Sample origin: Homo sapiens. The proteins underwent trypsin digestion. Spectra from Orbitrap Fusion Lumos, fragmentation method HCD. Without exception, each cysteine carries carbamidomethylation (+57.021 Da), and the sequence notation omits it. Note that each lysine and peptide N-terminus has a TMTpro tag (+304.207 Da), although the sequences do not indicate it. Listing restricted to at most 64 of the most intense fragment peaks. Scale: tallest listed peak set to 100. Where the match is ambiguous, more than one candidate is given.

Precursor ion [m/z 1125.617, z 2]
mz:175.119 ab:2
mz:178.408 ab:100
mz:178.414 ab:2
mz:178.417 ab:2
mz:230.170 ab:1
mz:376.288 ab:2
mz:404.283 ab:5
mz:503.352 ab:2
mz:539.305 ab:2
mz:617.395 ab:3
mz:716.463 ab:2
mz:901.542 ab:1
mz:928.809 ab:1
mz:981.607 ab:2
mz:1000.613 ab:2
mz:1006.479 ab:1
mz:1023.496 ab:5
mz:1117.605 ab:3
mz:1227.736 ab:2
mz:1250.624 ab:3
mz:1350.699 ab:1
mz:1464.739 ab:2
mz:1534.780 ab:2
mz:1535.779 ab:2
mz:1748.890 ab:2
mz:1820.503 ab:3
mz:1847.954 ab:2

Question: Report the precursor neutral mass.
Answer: The calculation (m/z − 1.00728) × 2 returns 2249.219 Da.

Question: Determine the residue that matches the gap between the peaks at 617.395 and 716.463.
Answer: The residue mass of valine (V) is 99.068, which matches the gap of 99.068.

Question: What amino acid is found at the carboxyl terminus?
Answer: R (arginine).

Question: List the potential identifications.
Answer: VVNVANVGAVPSGQDNIHR
Estimated confidence: 99%

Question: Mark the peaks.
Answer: 1023.496: y9, 404.283: b1, 617.395: b3, 1250.624: y12, 175.119: y1, 539.305: y4, 716.463: b4, 376.288: a1, 1535.779: y15 iso1, 503.352: b2, 1227.736: b10, 1000.613: b7, 1534.780: y15, 901.542: b6, 1006.479: y9-17

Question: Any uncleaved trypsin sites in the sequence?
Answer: No, none.